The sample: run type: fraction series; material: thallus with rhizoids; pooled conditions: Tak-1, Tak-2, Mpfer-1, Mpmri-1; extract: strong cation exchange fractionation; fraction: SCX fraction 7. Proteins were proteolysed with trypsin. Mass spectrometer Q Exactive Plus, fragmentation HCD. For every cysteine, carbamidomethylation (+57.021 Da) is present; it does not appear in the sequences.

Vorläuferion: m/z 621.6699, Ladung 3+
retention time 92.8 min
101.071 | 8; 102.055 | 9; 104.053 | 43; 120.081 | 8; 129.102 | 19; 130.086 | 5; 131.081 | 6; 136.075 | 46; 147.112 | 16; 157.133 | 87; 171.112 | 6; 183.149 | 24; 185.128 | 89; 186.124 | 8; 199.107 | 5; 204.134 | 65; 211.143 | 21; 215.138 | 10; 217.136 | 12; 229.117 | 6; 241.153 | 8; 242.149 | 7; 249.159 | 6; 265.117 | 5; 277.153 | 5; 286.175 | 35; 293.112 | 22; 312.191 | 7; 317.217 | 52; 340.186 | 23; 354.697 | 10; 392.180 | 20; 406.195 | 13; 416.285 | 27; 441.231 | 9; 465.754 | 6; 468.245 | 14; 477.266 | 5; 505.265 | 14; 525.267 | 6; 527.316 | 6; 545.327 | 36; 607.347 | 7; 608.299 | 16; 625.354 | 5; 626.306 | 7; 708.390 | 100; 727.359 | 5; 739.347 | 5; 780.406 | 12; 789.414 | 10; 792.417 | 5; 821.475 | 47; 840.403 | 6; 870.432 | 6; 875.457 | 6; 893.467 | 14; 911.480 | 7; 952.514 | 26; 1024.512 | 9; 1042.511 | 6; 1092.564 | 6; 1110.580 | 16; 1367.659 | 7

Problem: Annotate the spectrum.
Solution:
- y1, 147.112
- y2, 204.134
- y3, 317.217
- y4, 416.285
- y5, 545.327
- y6, 708.390
- y6++, 354.697
- y7, 821.475
- y8, 952.514
- y10, 1110.580
- y14++, 789.414
- b2, 185.128
- b3, 286.175
- b6, 625.354
- b9, 911.480
- b10, 1042.511
- y1-H2O, 129.102
- y1-NH3, 130.086
- y2-H2O, 186.124
- y5-H2O, 527.316
- y8-NH3++, 468.245
- y10-H2O, 1092.564
- y14-H2O++, 780.406
- b6-H2O, 607.347
- b8-H2O, 792.417
- b9-H2O, 893.467
- b10-H2O, 1024.512
- a2, 157.133
- int IG, 171.112
- int PL-CO, 183.149
- int TP, 199.107
- int PL, 211.143
- int LT, 215.138
- int EV, 229.117
- int LY-CO, 249.159
- int YE-CO, 265.117
- int LY, 277.153
- int YE, 293.112
- int LTP, 312.191
- int PLE, 340.186
- int YEV, 392.180
- int LYE, 406.195
- int TPLE, 441.231
- int LYEV, 505.265
- int PLEQG, 525.267
- imm(Q), 101.071
- imm(E), 102.055
- imm(M), 104.053
- imm(Y), 136.075

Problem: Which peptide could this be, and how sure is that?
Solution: ALTPLEQGTMLYEVIGK
Probability correct: 99%

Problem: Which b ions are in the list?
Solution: b2, b3, b6, b9 and b10.

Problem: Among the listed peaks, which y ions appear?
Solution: y1, y2, y3, y4, y5, y6, y7, y8, y10 and y14.